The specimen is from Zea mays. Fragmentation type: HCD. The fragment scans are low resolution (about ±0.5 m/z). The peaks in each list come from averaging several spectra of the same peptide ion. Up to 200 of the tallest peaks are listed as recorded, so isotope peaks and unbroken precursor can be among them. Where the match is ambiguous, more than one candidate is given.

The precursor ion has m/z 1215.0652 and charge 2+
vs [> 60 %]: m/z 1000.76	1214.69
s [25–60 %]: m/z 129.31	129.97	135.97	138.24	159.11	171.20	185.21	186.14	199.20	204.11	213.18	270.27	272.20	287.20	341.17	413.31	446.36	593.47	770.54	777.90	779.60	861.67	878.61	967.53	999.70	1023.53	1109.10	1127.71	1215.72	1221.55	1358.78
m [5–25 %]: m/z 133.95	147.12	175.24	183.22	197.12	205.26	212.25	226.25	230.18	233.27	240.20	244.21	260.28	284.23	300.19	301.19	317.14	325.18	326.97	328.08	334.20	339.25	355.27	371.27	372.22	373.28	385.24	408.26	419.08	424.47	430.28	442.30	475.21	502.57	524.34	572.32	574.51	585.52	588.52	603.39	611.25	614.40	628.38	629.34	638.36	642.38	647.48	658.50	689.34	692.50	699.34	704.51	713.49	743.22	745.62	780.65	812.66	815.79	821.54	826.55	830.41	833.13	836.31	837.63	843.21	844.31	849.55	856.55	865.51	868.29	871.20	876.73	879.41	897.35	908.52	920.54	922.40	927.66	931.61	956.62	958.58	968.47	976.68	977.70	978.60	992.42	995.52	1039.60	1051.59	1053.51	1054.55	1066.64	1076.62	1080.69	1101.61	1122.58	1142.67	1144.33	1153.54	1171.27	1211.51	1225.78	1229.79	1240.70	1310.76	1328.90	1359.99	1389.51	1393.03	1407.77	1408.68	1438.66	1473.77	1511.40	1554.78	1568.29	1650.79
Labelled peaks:
147.12 → y1
260.28 → y2
446.36 → y3
593.47 → y4
779.60 → y5
878.61 → y6
977.70 → y7
1229.79 → y9
1358.78 → y10
1473.77 → y11
1000.76 → y17^2
1080.69 → y18^2
1109.10 → y19^2
213.18 → b2
270.27 → b3
430.28 → b4
770.54 → b8
956.62 → b10
1650.79 → b16
129.31 → y1-H2O
1053.51 → b11-H2O
185.21 → a2
159.11 → Imm-W
780.65 → y5+i
879.41 → y6+i
978.60 → y7+i
Assignment: IVGC[+57.0215]PGGEGEDEHDVVWFWLK (0.99)
Theoretical neutral mass: 2428.1158 Da
Bond coverage: 14 of 20